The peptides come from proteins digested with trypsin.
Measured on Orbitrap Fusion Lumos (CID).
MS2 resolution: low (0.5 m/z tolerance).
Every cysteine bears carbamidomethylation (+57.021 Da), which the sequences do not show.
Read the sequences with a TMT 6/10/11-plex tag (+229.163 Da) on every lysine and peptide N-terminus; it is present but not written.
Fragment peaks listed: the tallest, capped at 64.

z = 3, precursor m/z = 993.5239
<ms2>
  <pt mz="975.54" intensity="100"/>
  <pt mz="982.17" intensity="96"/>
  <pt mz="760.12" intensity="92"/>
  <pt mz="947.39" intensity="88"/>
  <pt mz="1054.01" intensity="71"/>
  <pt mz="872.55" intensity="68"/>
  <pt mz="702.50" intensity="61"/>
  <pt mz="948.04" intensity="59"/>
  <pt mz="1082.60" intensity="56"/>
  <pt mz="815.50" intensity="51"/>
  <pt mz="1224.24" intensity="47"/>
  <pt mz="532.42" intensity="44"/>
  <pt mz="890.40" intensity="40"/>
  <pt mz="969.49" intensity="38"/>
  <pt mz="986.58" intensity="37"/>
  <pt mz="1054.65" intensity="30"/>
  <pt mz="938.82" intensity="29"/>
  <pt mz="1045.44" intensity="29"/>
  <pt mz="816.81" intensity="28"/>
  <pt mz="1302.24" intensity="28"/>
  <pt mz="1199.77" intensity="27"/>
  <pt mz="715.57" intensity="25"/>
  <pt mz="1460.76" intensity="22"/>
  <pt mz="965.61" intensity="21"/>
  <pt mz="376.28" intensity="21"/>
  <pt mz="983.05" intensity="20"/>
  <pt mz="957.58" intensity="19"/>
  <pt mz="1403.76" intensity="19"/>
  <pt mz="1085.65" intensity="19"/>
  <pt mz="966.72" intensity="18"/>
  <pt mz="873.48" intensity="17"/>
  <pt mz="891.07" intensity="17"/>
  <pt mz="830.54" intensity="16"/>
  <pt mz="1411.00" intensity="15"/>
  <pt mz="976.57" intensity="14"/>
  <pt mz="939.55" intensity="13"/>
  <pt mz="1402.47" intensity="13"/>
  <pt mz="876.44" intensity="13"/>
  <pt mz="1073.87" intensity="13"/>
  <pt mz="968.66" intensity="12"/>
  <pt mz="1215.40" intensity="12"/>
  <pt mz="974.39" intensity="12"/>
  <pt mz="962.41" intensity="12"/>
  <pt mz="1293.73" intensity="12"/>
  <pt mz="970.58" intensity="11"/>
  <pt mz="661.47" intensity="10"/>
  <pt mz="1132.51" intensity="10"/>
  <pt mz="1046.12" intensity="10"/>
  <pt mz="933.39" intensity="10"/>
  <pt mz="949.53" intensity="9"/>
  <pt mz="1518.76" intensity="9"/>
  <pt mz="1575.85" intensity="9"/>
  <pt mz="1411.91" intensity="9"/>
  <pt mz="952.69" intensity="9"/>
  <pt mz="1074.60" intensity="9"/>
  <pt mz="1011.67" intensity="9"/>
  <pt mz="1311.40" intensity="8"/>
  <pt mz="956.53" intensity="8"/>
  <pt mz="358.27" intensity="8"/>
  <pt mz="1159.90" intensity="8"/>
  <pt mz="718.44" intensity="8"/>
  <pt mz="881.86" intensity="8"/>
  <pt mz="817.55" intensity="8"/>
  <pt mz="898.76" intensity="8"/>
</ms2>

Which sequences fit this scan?
#1 QKPAQNYDDNFNVNGPGEGVK (confidence 0.99)

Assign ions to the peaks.
y1 (376.28), y3 (532.42), y4 (661.47), b8 2+ (702.50), b2 (715.57), y5 (718.44), b9 2+ (760.12), y6 (815.50), b10 2+ (816.81), y7 (872.55), y7 M+1 (873.48), b11 2+ (890.40), b12 2+ (947.39), y8-H2O (968.66), y16-H2O 2+ (975.54), y8 (986.58), b5 (1011.67), b14 2+ (1054.01), b15 2+ (1082.60), y9 (1085.65), y19 2+ (1132.51), b17 2+ (1159.90), y10 (1199.77), b18 2+ (1224.24), b20 2+ or y20-H2O 2+ (1302.24), y20 2+ (1311.40), b8 (1403.76), y12 (1460.76), b9 (1518.76), y13 (1575.85)

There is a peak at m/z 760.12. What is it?
The annotation at m/z 760.12 is b9 2+, which stands for the first 9 residues (QKPAQNYDD), charge 2+.

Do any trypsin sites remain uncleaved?
Missed cleavages: none.

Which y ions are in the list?
y1, y3, y4, y5, y6, y7, y8, y9, y10, y12, y13, y19 and y20.

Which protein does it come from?
DnaJ homolog subfamily C member 21 (DNAJC21, Q5F1R6), residues 391 to 411.